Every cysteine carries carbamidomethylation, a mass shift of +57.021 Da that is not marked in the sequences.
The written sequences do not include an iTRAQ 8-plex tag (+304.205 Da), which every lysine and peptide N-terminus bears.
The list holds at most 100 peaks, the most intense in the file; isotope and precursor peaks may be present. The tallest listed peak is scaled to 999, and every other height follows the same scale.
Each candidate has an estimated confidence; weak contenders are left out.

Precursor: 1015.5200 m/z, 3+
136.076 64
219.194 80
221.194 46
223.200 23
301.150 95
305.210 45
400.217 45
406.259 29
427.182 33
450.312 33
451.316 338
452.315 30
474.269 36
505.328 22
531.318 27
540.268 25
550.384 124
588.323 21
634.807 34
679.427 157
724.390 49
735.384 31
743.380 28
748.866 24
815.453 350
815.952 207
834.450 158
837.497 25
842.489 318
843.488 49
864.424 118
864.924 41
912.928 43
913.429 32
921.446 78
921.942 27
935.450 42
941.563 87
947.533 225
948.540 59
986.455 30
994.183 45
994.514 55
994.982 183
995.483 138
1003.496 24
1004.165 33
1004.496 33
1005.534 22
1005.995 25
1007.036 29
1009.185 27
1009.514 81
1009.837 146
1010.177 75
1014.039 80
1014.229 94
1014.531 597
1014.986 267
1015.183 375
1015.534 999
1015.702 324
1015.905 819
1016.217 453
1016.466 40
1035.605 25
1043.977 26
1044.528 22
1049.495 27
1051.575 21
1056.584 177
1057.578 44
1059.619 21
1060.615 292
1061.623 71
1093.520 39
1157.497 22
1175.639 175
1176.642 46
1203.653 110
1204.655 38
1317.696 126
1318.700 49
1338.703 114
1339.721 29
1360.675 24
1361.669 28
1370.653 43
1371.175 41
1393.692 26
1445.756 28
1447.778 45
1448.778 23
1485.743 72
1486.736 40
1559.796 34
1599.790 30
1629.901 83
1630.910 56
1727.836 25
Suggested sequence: TVDDVIIDYM[Oxidation]NQNFDVYEVK
P(correct): 0.99
Share of listed intensity explained: 33%; Backbone bonds with an ion: 18 of 19; From protein: Uncharacterized protein (PHATRDRAFT_4014, B7GB46); Residues: 196-215; Taxon: Phaeodactylum tricornutum; Observed mass: 3043.538 Da; Stretches of unproven order: none
Matched peaks: 451.316 [y1] | 842.489 [y4] | 1060.615 [b7] | 947.533 [b6] | 1056.584 [y6] | 1175.639 [b8] | 834.450 [b5] | 679.427 [y3] | 1317.696 [y8] | 550.384 [y2] | 1338.703 [b9] | 1203.653 [y7] | 941.563 [y5] | 1009.514 [parent-H2O+++] | 1485.743 [b10] | 1061.623 [b7 isotope] | 136.076 [imm(Y)] | 948.540 [b6 isotope] | 994.514 [parent-CH4SO+++ isotope] | 843.488 [y4 isotope] | 1318.700 [y8 isotope] | 1176.642 [b8 isotope] | 994.183 [parent-CH4SO+++] | 305.210 [cleaved tag] | 1057.578 [y6 isotope] | 935.450 [y12++] | 1486.736 [b10 isotope] | 1204.655 [y7 isotope] | 1559.796 [y10] | 735.384 [b4] | 1599.790 [b11] | 452.315 [y1 isotope] | 406.259 [b1] | 1445.756 [y9] | 1049.495 [y14++] | 1727.836 [b12] | 505.328 [b2]

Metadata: The sample comes from Phaeodactylum tricornutum. Enzymatic digestion was performed using trypsin. The spectra were recorded on LTQ Orbitrap Velos.